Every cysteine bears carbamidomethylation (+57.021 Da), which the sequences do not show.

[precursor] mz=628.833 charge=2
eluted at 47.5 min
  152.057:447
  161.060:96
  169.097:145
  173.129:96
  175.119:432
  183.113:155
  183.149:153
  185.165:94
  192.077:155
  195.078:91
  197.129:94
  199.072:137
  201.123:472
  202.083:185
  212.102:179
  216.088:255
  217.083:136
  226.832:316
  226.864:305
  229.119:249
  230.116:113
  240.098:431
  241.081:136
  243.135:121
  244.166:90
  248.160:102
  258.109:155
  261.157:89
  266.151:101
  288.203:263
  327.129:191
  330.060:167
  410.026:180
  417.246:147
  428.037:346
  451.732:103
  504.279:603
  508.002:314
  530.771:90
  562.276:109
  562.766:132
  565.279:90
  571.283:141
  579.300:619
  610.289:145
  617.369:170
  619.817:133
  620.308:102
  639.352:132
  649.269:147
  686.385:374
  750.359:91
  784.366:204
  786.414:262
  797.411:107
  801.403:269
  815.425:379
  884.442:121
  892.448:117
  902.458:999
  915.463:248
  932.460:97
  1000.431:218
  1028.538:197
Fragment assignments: 201.123 a2; 229.119 b2; 261.157 y2; 619.817 precursor-H2O++; 620.308 precursor-NH3++; 639.352 y5; 786.414 y6; 915.463 y7; 1028.538 y8
Candidate: EVIEFYSKNK, probable
Modified residues: none
Molecular formula: C58H89N13O18
Theoretical neutral mass: 1255.6449 Da
Matched intensity: 14%
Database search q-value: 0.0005

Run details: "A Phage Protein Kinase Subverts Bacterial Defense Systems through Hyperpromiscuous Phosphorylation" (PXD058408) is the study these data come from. Source species: Escherichia coli. The sample: material: cells. The protein sample was treated with trypsin for digestion. Fragmentation method: HCD.